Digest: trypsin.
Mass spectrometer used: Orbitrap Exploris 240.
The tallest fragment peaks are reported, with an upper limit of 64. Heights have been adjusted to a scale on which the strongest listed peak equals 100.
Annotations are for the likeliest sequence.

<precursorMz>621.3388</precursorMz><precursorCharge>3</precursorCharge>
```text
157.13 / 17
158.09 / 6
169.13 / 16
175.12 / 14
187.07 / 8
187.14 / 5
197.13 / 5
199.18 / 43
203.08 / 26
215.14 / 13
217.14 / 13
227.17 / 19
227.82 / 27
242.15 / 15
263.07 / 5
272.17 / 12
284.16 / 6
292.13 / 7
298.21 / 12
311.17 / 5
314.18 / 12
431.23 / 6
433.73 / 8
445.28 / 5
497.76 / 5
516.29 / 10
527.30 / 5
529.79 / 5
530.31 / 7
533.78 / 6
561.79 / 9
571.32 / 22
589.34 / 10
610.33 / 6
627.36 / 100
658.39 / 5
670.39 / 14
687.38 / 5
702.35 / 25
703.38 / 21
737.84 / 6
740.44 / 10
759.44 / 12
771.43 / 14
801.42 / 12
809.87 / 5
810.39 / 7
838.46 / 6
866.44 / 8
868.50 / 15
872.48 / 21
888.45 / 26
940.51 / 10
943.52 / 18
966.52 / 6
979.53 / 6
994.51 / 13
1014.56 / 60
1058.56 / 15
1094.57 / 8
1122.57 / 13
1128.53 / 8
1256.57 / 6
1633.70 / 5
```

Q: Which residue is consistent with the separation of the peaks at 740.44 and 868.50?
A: Observed 128.06, residue mass 128.06, matched to glutamine (Q).

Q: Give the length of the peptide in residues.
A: 16 residues in total.

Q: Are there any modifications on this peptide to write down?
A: No reportable modification.

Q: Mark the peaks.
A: 158.09 = y1-NH3; 175.12 = y1; 311.17 = int PVN; 314.18 = y6²⁺; 431.23 = y4; 433.73 = b7²⁺; 497.76 = b8²⁺; 530.31 = y5; 561.79 = b9²⁺; 589.34 = b5; 610.33 = y6-NH3; 627.36 = y6; 703.38 = b6; 740.44 = y7; 838.46 = a7; 866.44 = b7; 868.50 = y8; 979.53 = y9-NH3; 994.51 = b8; 1094.57 = a9; 1122.57 = b9

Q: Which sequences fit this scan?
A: YRLGVNYQQIPVNAAR
Est. probability: 0.99
Probably mixed in: ALGLSVADAQAAR, charge 2, m/z 621.84; its peaks: 242.15 = b3; 516.29 = y5; 702.35 = y7; 801.42 = y8; 888.45 = y9; 1058.56 = y11